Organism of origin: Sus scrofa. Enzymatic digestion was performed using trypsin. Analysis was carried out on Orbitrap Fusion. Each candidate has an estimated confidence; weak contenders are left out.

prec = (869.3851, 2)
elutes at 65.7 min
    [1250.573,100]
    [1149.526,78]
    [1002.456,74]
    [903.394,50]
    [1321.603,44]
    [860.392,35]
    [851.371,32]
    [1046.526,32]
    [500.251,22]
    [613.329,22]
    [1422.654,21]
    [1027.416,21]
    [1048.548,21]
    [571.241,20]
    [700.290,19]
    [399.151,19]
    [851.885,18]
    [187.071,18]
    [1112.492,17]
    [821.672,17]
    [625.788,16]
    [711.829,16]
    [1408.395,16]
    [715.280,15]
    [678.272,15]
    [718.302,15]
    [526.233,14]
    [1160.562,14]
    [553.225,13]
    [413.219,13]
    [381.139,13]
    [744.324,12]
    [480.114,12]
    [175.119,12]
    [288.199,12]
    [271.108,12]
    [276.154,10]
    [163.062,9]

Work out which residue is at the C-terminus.
That is lysine (K).

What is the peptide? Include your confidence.
EGETATFVC(+58.01)ELSHEK
Confidence: very high

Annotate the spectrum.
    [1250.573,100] y10
    [1149.526,78] y9
    [1002.456,74] y8
    [903.394,50] y7
    [1321.603,44] y11
    [860.392,35] precursor-H2O(2+)
    [851.371,32] none
    [1046.526,32] none
    [500.251,22] y4
    [613.329,22] y5
    [1422.654,21] y12
    [1027.416,21] none
    [1048.548,21] none
    [571.241,20] b6-H2O
    [700.290,19] none
    [399.151,19] b4-H2O
    [851.885,18] none
    [187.071,18] b2
    [1112.492,17] none
    [821.672,17] none
    [625.788,16] y10(2+)
    [711.829,16] y12(2+)
    [1408.395,16] none
    [715.280,15] none
    [678.272,15] none
    [718.302,15] b7-H2O
    [526.233,14] none
    [1160.562,14] none
    [553.225,13] none
    [413.219,13] y3
    [381.139,13] none
    [744.324,12] none
    [480.114,12] none
    [175.119,12] none
    [288.199,12] none
    [271.108,12] none
    [276.154,10] y2
    [163.062,9] none

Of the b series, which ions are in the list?
b2.